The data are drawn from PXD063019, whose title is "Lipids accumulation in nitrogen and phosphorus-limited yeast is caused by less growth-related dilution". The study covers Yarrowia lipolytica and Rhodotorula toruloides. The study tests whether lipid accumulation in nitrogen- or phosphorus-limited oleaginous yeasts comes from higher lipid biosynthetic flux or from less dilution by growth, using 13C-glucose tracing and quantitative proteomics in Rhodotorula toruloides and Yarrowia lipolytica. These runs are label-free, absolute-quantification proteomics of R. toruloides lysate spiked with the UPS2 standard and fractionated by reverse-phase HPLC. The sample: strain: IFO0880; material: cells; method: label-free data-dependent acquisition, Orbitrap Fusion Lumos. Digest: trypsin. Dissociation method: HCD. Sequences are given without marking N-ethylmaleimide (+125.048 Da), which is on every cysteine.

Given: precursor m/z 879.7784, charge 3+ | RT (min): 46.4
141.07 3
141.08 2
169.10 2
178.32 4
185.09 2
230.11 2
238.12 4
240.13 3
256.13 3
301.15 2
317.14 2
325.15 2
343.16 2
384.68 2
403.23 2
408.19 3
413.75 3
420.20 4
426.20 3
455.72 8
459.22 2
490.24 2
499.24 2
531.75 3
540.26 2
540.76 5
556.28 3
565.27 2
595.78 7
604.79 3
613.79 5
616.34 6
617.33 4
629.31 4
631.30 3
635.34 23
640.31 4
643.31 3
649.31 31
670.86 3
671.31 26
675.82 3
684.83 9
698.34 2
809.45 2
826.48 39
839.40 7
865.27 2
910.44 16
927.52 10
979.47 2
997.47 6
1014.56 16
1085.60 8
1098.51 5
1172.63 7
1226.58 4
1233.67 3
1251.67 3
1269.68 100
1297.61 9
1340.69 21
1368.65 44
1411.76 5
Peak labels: 169.10 = PA internal, 185.09 = PS internal, 230.11 = TQ internal, 238.12 = APS-H2O internal, 240.13 = PAA internal, 256.13 = APS internal, 301.15 = TQA internal, 317.14 = STQ internal, 343.16 = PSAS internal, 384.68 = b7 2+, 403.23 = y3, 413.75 = y8 2+, 420.20 = b8 2+, 455.72 = b9 2+, 490.24 = b10-H2O 2+, 499.24 = b10 2+, 540.76 = b11-H2O 2+, 604.79 = b12-H2O 2+, 613.79 = b12 2+, 616.34 = y6, 635.34 = y13 2+, 640.31 = b13-H2O 2+, 643.31 = a6, 649.31 = b13 2+, 670.86 = y14 2+, 671.31 = b6, 675.82 = b14-H2O 2+, 684.83 = b14 2+, 809.45 = y8-NH3, 826.48 = y8, 839.40 = b8, 910.44 = b9, 927.52 = y9, 997.47 = b10, 1014.56 = y10, 1085.60 = y11, 1098.51 = b11, 1172.63 = y12, 1226.58 = b12, 1251.67 = y13-H2O, 1269.68 = y13, 1297.61 = b13, 1368.65 = b14, 1411.76 = y15
Plausible peptides:
#1 RAEEGQPAASTQAAPSASTPLGGVVER, probability 99%
Modifications: none
Chemical formula: C109H181N35O41
Calculated monoisotopic mass: 2636.3154 Da
Error: -0.8 ppm
Share of listed intensity explained: 85%
Protein match: DUF3835 domain-containing protein (FGENESH: predicted gene_8.35, A0A0K3CF43)
Position in protein: 834-860
Organism: Rhodotorula toruloides
Order not fixed by the main ion series: R1-Q6, P20-L21, G22-V24, V25-R27